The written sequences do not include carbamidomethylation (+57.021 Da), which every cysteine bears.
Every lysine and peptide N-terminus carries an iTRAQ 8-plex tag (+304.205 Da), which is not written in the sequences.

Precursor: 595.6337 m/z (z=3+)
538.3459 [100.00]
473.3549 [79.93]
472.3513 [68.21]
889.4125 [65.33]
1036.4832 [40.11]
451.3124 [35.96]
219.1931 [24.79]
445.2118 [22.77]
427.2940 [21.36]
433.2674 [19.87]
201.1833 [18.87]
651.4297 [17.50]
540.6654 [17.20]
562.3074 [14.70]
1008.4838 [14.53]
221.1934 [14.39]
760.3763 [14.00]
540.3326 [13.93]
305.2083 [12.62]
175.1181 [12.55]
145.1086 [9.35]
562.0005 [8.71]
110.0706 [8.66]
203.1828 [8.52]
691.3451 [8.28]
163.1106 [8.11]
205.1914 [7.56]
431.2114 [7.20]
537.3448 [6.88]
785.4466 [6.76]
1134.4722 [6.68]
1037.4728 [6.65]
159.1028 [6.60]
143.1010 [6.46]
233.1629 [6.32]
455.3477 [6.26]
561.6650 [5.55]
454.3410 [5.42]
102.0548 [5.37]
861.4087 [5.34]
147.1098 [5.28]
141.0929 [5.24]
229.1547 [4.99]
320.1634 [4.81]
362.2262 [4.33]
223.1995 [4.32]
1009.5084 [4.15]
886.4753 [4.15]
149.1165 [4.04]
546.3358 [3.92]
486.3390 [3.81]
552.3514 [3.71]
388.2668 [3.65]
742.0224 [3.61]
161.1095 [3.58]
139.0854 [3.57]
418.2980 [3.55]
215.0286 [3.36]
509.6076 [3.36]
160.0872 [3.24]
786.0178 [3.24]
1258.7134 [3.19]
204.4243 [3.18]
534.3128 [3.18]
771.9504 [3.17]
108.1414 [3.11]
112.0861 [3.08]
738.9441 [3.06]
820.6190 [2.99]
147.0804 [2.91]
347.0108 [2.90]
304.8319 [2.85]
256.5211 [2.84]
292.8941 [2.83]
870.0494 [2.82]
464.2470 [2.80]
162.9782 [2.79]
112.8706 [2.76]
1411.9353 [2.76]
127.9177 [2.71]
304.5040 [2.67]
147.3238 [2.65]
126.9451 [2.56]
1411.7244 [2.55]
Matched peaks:
451.3124 → y1+ +K
538.3459 → y2+ +S
651.4297 → y3+ +I
433.2674 → b1+ +Q
562.3074 → b2+ +E
691.3451 → b3+ +E
1134.4722 → b6+ +S(+79.97)EF
760.3763 → b4-H3PO4+
889.4125 → b5-H3PO4+
1036.4832 → b6-H3PO4+
534.3128 → a2+
102.0548 → immonium E
305.2083 → intact tag
1037.4728 → b6-H3PO4+ isotope
Candidates, best first:
- QEES(+79.97)EFISK, very strong
Molecular formula: C61[13C]14H122N17[15N]2O28P; Precursor mass error: -3.5 ppm; Matched intensity: 38%; Residues whose order the peaks leave open: S4-F6

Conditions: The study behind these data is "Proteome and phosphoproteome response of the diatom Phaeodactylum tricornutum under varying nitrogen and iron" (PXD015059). The specimen is from Phaeodactylum tricornutum. Conditions of this sample: material: cells; fraction: fraction 4. The mass spectrometer used for acquisition was LTQ Orbitrap Velos.